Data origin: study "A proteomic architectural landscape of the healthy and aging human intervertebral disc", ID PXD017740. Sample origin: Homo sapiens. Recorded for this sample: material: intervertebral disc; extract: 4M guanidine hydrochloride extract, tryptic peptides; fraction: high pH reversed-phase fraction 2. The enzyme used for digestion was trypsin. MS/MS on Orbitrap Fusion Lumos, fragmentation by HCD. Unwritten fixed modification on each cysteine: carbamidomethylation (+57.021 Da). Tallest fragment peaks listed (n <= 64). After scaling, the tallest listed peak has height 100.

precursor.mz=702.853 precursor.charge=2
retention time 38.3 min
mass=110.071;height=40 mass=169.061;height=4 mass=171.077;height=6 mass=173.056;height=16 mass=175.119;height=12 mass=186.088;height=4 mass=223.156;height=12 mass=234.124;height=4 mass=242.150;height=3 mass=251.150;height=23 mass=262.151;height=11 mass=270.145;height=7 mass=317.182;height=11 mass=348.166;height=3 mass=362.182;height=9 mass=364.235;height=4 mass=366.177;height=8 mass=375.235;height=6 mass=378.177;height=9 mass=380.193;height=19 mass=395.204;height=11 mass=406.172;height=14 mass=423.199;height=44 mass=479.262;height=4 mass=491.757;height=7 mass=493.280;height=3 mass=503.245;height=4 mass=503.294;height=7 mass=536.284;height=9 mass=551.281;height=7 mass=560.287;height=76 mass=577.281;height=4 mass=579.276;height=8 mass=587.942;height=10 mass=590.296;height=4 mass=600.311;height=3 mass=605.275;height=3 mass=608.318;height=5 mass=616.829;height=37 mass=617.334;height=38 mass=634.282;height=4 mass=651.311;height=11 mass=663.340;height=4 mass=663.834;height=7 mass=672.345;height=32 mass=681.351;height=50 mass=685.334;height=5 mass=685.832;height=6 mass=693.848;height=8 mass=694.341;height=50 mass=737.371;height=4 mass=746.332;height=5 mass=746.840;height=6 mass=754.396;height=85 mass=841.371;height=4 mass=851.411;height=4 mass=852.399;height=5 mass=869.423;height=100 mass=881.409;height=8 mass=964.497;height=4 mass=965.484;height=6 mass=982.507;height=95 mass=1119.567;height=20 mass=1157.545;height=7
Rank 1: [+43.0058]-ELHLDHNQISR
Estimated confidence: 0.90
Explained intensity: 75%; Bond coverage: 10 of 10; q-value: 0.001; From protein: Fibromodulin (FMOD, Q06828); Residues: 180-190
Ion assignments: 175.119 is y1, 262.151 is y2, 375.235 is y3, 503.294 is y4, 617.334 is y5, 754.396 is y6, 869.423 is y7, 982.507 is y8, 491.757 is y8^2, 1119.567 is y9, 560.287 is y9^2, 616.829 is y10^2, 173.056 is b1, 423.199 is b3, 536.284 is b4, 651.311 is b5, 600.311 is y5-17, 737.371 is y6-17, 851.411 is y7-18, 852.399 is y7-17, 964.497 is y8-18, 965.484 is y8-17, 551.281 is y9-18^2, 608.318 is y10-17^2, 395.204 is a3, 693.848 is parent-18^2, 694.341 is parent-17^2, 223.156 is int. LH-28, 242.150 is int. QI, 251.150 is int. LH, 364.235 is int. LHL, 366.177 is int. HLD, 479.262 is int. LHLD, 110.071 is imm(H)